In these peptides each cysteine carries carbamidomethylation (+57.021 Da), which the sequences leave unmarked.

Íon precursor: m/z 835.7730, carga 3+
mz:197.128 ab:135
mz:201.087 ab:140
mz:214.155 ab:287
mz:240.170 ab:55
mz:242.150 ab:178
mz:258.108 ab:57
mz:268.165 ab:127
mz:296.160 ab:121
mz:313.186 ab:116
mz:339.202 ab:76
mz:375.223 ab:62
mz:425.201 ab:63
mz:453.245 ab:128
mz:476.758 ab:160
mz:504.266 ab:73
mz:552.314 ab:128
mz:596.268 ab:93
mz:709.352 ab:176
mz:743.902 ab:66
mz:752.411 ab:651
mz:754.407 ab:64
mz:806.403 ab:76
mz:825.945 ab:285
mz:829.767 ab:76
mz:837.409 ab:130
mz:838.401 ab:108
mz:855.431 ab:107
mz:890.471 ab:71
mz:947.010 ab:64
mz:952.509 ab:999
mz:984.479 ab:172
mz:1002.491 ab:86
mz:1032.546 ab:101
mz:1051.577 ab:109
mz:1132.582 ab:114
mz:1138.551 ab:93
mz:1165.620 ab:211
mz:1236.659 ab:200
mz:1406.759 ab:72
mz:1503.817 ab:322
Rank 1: QLAEGNLEFPGLANVPTHLELDK
Confidence: high
Mods: none
Calculated mass: 2504.2911 Da
Share of listed intensity explained: 95%
Backbone bonds with an ion: 15 of 22
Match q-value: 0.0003
Observed mass: 2504.297 Da
Stretches of unproven order: Q1-L2, G5-N6, G11-L12, P16-T17, H18-L19, L21-K23
Explained peaks:
  197.128 internal-VP
  201.087 internal-AE
  214.155 a2
  242.150 b2
  258.108 internal-AEG
  268.165 internal-PGL
  296.160 b3-NH3
  313.186 b3
  339.202 internal-PGLA
  375.223 y3
  425.201 b4-NH3
  453.245 internal-PGLAN
  476.758 y8^2
  504.266 y4
  552.314 internal-PGLANV
  596.268 b6-NH3
  709.352 b7-NH3
  743.902 y14-NH3^2
  752.411 y14^2
  754.407 y6
  825.945 y15^2
  829.767 p-H2O^3
  837.409 b8-H2O
  890.471 y16^2
  947.010 y17^2
  952.509 y8
  984.479 b9-H2O
  1002.491 b9
  1032.546 y19^2
  1051.577 y9
  1132.582 y21^2
  1138.551 b11-H2O
  1165.620 y10
  1236.659 y11
  1406.759 y13
  1503.817 y14

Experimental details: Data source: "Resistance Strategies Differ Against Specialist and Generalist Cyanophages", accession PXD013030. Sample conditions: organism: Synechococcus; treatment: cyanophage infection. Digested with trypsin. Measured on Q Exactive (HCD).